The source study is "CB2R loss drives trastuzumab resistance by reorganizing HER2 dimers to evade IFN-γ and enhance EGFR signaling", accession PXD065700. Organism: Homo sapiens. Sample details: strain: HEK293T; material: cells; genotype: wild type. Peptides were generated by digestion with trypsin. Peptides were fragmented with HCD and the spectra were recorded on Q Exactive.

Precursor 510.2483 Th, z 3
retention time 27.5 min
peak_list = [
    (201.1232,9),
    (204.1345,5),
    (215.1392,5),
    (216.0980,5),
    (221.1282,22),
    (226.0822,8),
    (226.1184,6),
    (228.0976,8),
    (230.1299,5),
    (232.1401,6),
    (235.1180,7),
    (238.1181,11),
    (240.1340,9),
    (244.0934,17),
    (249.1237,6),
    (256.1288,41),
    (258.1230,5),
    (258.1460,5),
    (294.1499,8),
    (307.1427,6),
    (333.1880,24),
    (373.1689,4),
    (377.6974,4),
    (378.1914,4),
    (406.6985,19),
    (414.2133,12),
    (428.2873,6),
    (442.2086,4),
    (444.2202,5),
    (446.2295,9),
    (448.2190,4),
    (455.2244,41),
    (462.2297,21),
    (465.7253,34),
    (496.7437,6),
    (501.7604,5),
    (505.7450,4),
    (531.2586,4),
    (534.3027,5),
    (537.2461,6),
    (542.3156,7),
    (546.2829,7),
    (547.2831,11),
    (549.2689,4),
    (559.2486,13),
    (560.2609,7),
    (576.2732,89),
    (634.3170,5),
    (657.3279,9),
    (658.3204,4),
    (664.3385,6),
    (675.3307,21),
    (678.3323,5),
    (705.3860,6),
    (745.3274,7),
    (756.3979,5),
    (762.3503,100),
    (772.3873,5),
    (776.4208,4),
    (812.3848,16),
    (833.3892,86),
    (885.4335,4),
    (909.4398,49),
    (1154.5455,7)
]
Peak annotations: 546.2829 = y4; 675.3307 = y5; 812.3848 = y6; 406.6985 = y6^2+; 909.4398 = y7; 455.2244 = y7^2+; 505.7450 = y8^2+; 549.2689 = y9^2+; 1154.5455 = y10; 634.3170 = y11^2+; 657.3279 = y5-H2O; 496.7437 = y8-H2O^2+; 244.0934 = b3-H2O; 240.1340 = int(SLG-H2O); 258.1460 = int(SLG)
Proposed peptides:
1. SSSLGSTPHEELER [near certain, 99%]
Formula: C62H101N19O26
Calculated monoisotopic mass: 1527.7165 Da
Share of listed intensity explained: 25%
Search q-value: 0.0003
Protein's organism: Homo sapiens
Neutral mass: 1527.723 Da
Residues the ladder does not order: E11-R14